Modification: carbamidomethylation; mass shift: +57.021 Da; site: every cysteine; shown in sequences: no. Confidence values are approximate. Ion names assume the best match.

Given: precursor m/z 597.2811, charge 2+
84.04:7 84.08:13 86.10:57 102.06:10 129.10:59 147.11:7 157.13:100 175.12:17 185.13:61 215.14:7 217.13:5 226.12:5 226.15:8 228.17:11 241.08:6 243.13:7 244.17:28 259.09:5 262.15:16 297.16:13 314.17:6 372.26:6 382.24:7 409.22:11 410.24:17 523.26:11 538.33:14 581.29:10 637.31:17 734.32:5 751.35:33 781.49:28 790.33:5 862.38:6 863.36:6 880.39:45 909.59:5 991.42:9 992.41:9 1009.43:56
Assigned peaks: 84.04: imm E-H2O, 86.10: imm L/I, 102.06: imm E, 157.13: a2, 175.12: y1, 185.13: b2, 215.14: internal LE-CO, 241.08: internal EE-H2O, 243.13: internal LE, 259.09: internal EE, 262.15: y2, 314.17: b3, 409.22: y3, 523.26: y4, 637.31: y5, 734.32: y6-NH3, 751.35: y6, 862.38: y7-H2O, 863.36: y7-NH3, 880.39: y7, 991.42: y8-H2O, 992.41: y8-NH3, 1009.43: y8
Top hit: ALEENNNFSR
Assignment confidence: high
Mods: none | Formula: C49H76N16O19 | Error: +0.3 ppm | Share of listed intensity explained: 68% | Bonds covered: 8 of 9 | Measured neutral mass: 1192.548 Da

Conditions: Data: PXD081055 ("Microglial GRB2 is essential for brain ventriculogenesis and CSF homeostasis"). Source organism: Mus musculus. Conditions of this sample: material: whole brain; genotype: wild type (Grb2 fl/fl control). The sample was digested using trypsin. How were the spectra acquired? On Q Exactive Plus, using HCD.